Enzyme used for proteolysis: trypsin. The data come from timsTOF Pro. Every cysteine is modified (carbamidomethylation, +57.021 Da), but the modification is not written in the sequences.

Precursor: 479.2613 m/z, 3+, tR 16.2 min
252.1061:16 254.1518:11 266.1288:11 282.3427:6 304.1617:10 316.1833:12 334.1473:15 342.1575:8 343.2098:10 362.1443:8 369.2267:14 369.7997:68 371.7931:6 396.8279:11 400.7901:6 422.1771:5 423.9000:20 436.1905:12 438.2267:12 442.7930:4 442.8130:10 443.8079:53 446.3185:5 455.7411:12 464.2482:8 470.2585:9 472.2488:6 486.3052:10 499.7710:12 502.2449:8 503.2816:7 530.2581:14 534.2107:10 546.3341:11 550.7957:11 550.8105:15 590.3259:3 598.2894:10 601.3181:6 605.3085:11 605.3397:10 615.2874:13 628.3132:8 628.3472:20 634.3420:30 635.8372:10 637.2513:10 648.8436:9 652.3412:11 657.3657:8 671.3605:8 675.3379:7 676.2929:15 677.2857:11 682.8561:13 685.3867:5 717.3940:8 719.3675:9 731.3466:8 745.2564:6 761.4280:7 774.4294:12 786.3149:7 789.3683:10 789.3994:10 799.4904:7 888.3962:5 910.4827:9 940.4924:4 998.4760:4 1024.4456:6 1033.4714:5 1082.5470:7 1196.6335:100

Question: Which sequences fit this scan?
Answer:
#1 APAPTAVEAERPAR (prob. 0.99)

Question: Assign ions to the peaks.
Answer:
m/z 343.2098: y3
m/z 628.3472: y5
m/z 464.2482: y8 2+
m/z 499.7710: y9 2+
m/z 1196.6335: y11
m/z 634.3420: y12 2+
m/z 682.8561: y13 2+
m/z 438.2267: b5
m/z 910.4827: y8-NH3
m/z 455.7411: y8-NH3 2+
m/z 1082.5470: y10-NH3
m/z 590.3259: b7-H2O
m/z 719.3675: b8-H2O

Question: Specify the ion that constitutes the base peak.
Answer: The annotation at m/z 1196.6335 is y11, which stands for the last 11 residues (PTAVEAERPAR), charge 1+.

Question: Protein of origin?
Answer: DEAD-box ATP-dependent RNA helicase RhpA (rhlB, A0A0H3C8I9), residues 461 to 474.